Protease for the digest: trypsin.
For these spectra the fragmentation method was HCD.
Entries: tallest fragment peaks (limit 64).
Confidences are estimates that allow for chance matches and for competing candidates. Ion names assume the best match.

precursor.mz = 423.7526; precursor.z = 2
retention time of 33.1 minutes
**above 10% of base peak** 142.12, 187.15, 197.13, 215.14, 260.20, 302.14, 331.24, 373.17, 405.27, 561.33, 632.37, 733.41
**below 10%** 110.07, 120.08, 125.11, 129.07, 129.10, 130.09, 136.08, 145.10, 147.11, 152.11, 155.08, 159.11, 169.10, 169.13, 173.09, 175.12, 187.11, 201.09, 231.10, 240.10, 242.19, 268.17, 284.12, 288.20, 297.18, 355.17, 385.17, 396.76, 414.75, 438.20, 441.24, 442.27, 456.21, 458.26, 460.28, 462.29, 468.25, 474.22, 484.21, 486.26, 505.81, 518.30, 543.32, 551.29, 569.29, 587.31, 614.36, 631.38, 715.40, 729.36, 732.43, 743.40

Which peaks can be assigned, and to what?
  147.11 y1 +K
  260.20 y2 +L
  331.24 y3 +A
  460.28 y4 +Q[Deamidated]
  561.33 y5 +T
  632.37 y6 +A
  733.41 y7 +T
  215.14 b2 +IT
  587.31 b6
  129.10 y1-H2O
  130.09 y1-NH3
  242.19 y2-H2O
  442.27 y4-H2O
  543.32 y5-H2O
  614.36 y6-H2O
  715.40 y7-H2O
  197.13 b2-H2O
  268.17 b3-H2O
  569.29 b6-H2O
  187.15 a2
  414.75 precursor-H2O²⁺
  145.10 int(TA-CO)
  155.08 int(TA-H2O)
  173.09 int(TA)
  201.09 int(Q[Deamidated]A)
  231.10 int(TQ[Deamidated])
  284.12 int(ATQ[Deamidated]-H2O)
  302.14 int(ATQ[Deamidated])
  373.17 int(ATQ[Deamidated]A)

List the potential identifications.
ITATQ[Deamidated]ALK [confident, 99%]

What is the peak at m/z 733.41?
The identity of the m/z 733.41 peak is y7: the last 7 residues (TATQALK), charge 1+.

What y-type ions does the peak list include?
y1, y2, y3, y4, y5, y6 and y7.

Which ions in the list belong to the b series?
b2 and b6.

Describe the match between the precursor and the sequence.
Calculation gives m/z 423.7502, hence an error of +5.7 ppm.